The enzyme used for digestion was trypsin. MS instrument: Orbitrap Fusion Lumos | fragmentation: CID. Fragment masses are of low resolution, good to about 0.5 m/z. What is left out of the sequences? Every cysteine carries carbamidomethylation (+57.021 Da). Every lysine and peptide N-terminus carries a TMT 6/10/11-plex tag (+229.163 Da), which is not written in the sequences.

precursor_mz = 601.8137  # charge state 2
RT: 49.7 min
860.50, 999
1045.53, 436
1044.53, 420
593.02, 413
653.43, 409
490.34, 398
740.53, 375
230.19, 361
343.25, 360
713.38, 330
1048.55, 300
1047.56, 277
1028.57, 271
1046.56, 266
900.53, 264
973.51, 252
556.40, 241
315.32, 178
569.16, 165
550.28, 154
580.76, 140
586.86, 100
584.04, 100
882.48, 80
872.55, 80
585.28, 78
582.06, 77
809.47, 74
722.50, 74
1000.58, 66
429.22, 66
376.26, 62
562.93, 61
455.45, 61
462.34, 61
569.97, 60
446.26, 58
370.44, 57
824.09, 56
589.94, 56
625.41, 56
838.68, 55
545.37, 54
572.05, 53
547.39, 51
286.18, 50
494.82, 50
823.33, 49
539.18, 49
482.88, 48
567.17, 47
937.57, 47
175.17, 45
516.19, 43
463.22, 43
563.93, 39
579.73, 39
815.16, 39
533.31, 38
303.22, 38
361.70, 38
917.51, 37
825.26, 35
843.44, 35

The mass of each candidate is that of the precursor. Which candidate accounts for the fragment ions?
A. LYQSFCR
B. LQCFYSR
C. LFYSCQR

Pick C, LFYSCQR. b and y ions with a match: 5 for A, 6 for B and 12 for C.

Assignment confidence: high, 99%
Peak annotations: 860.50 -> y6, 593.02 -> precursor-18^2, 653.43 -> b3, 490.34 -> b2, 740.53 -> b4, 343.25 -> b1, 713.38 -> y5, 1028.57 -> b6, 900.53 -> b5, 315.32 -> a1, 550.28 -> y4, 882.48 -> b5-18, 872.55 -> a5, 722.50 -> b4-18, 1000.58 -> a6, 462.34 -> a2, 446.26 -> y3-17, 625.41 -> a3, 286.18 -> y2-17, 175.17 -> y1, 463.22 -> y3, 533.31 -> y4-17, 303.22 -> y2, 843.44 -> y6-17